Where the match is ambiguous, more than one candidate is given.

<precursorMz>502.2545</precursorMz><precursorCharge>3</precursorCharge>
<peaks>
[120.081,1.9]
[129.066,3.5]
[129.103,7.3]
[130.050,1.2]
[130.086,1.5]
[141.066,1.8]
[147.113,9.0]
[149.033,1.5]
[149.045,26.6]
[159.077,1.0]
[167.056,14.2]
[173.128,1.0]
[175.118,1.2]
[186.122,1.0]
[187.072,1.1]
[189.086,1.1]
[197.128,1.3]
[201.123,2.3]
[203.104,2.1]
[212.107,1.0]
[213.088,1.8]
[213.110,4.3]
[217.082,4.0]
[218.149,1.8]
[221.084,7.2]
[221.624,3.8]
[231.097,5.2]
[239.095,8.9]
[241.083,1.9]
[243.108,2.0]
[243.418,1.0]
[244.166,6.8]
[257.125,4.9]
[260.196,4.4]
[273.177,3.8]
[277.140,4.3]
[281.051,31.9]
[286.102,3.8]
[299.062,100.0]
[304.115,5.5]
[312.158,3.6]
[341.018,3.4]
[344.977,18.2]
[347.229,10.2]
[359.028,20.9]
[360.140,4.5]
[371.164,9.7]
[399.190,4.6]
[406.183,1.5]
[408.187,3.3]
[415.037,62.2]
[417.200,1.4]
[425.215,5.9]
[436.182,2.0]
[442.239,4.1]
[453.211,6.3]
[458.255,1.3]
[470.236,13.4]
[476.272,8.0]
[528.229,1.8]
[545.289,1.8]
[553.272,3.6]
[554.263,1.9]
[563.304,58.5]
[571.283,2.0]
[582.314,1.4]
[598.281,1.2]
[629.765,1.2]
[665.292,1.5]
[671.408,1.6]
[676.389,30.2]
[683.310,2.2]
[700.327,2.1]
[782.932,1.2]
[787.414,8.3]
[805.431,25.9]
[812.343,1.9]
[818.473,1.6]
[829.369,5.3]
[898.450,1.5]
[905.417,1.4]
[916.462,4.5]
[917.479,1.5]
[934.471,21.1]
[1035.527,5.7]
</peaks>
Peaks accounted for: y1 +K (147.113), y2 +I (260.196), y3 +S (347.229), y4 +E (476.272), y5 +S (563.304), y6 +L (676.389), y7 +E (805.431), y8 +E (934.471), y9 +T (1035.527), b2 +AG (129.066), b3 +Q (257.125), b4 +N (371.164), b5 +V (470.236), b6 +T (571.283), b7 +E (700.327), b8 +E (829.369), y1-H2O (129.103), y1-NH3 (130.086), y5-H2O (545.289), y7-H2O (787.414), y8-H2O (916.462), b5-NH3 (453.211), b6-H2O (553.272), b6-NH3 (554.263), b8-NH3 (812.343), a5 (442.239), int. SES-H2O (286.102), int. SES (304.115), int. TEE (360.140), int. LSES (417.200)
Top candidate: AGQNVTEELSESIK (prob. 0.99)
Modified residues: none | Theoretical neutral mass: 1503.7417 Da | Precursor mass error: +0.0 ppm | Explained intensity: 41% | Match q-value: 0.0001 | Stretches of unproven order: A1-G2

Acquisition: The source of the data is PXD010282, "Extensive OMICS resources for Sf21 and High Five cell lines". Species in the dataset: Spodoptera frugiperda and Trichoplusia ni. Sample details: strain: High Five; material: cells; extract: tryptic peptides, high pH reversed-phase prefractionated; method: MaxQuant Andromeda peak list, HCD FTMS. The protease used was trypsin. These are deconvoluted peaks, so an ion of higher charge, the precursor included, can appear at its 1+ m/z.